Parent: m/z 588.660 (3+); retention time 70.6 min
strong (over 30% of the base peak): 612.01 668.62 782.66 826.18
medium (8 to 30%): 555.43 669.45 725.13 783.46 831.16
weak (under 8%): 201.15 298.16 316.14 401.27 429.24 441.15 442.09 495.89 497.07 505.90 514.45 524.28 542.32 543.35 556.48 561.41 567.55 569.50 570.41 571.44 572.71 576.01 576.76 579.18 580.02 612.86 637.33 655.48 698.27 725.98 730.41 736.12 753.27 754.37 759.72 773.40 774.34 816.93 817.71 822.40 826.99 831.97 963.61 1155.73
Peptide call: LSDLILVQEALQEHR (confidence 99%)
Modifications: none
Chemical formula: C77H130N22O25
Theoretical neutral mass: 1762.9577 Da
Matched intensity: 73%
Bonds covered: 7 of 14
From protein: Uridine kinase (SAMN02745229_01534, A0A1M5YJ35)
Protein positions: 259-273
Taxon: Butyrivibrio fibrisolvens
Measured neutral mass: 1762.958 Da
Annotated peaks: [(201.15, "b(2)"), (298.16, "b(3)-H2O"), (316.14, "b(3)"), (401.27, "a(4)"), (429.24, "b(4)"), (505.90, "y(8)²⁺"), (542.32, "b(5)"), (543.35, "b(5) iso1"), (555.43, "y(9)²⁺"), (612.01, "y(10)²⁺"), (655.48, "b(6)"), (668.62, "y(11)²⁺"), (725.13, "y(12)²⁺"), (782.66, "y(13)²⁺"), (816.93, "y(14)-H2O²⁺"), (826.18, "y(14)²⁺")]

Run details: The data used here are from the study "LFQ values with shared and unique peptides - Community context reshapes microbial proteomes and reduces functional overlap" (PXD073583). Synthetic consortia of gut-derived bacteria were grown as single cultures, pairwise cultures and four-member communities in YCFA medium with wheat straw fiber or fructose as the carbon source. Proteomes of cell pellets and supernatants were profiled to test how community partners, versus carbon source, shape each species' protein abundance and functional overlap. Sample conditions: medium: YCFA medium. Peptides were generated by digestion with trypsin. Acquired with CID fragmentation. Expect fragment mass errors of up to 0.5 m/z.